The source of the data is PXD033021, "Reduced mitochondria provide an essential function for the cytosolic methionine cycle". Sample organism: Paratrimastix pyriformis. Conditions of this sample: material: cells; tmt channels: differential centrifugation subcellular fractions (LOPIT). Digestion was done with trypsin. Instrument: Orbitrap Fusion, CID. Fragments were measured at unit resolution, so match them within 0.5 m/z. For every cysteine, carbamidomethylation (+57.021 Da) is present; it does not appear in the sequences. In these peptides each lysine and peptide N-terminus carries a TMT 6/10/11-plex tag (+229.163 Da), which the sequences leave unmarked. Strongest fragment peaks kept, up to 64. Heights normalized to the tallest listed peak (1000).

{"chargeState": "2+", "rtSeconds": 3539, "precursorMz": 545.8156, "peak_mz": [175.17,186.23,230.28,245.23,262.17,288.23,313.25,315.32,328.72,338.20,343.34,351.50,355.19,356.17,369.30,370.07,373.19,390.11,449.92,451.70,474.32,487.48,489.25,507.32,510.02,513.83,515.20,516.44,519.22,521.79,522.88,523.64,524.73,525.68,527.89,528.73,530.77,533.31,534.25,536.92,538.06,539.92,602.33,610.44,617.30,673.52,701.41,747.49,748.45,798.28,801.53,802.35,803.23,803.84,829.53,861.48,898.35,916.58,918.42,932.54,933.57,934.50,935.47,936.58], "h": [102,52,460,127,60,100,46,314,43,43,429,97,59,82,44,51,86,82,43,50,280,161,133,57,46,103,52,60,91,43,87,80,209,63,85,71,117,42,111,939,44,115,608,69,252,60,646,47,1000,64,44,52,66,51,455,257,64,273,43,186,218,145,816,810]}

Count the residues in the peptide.
Residues: 7.

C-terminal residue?
It is arginine (R).

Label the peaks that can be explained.
y1 +R at 175.17 | y2 +S at 262.17 | y3 +Q at 390.11 | y4 +V at 489.25 | y5 +Q at 617.30 | y6 +M at 748.45 | b1 +I at 343.34 | b2 +M at 474.32 | b3 +Q at 602.33 | b4 +V at 701.41 | b5 +Q at 829.53 | b6 +S at 916.58 | y3-NH3 at 373.19 | a1 at 315.32 | a4 at 673.52 | a5 at 801.53 | y4++ or y2-NH3 at 245.23 | parent-H2O++ at 536.92

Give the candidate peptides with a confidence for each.
IMQVQSR
Confidence in the match: 99%
Not ruled out: none

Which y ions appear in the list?
y1, y2, y3, y4, y5 and y6.

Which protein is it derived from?
Protein MAK16 homolog (PAPYR_2647, A0ABQ8URN0), residues 115 to 121.

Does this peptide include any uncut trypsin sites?
None present.